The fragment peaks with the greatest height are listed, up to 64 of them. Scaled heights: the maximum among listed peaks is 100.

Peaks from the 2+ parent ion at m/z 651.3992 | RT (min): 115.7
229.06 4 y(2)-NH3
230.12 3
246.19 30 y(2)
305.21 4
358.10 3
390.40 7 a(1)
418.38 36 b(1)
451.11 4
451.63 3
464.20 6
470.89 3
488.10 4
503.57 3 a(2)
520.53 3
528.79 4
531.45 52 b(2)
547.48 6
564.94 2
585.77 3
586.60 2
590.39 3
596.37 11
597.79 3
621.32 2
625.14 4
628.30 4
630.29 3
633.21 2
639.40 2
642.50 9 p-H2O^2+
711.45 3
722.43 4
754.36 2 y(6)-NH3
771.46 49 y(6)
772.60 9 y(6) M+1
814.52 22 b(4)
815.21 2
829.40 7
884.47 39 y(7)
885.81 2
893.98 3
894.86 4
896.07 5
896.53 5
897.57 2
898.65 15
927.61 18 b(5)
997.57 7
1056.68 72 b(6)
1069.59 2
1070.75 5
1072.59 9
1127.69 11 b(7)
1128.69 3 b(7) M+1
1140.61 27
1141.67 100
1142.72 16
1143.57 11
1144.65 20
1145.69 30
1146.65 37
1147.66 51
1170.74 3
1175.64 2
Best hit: [TMTpro]-LLPWLEAR
Confidence: almost certain, 99%
Alternatives: nothing close
Modifications: a TMTpro tag on the N-terminus
Monoisotopic mass: 1300.7828 Da
Error: +0.8 ppm
Share of listed intensity explained: 44%
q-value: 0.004
Measured neutral mass: 1300.784 Da

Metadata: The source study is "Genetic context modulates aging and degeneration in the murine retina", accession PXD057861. Species of origin: Mus musculus. Recorded for this sample: material: retina; mixed conditions: nine mouse strains at 4, 12 and 18 months, both sexes, plus pooled carrier channel. Proteins were cut into peptides with trypsin. Instrument = Orbitrap Eclipse; fragmentation = CID. Fragment tolerance: 0.5 m/z.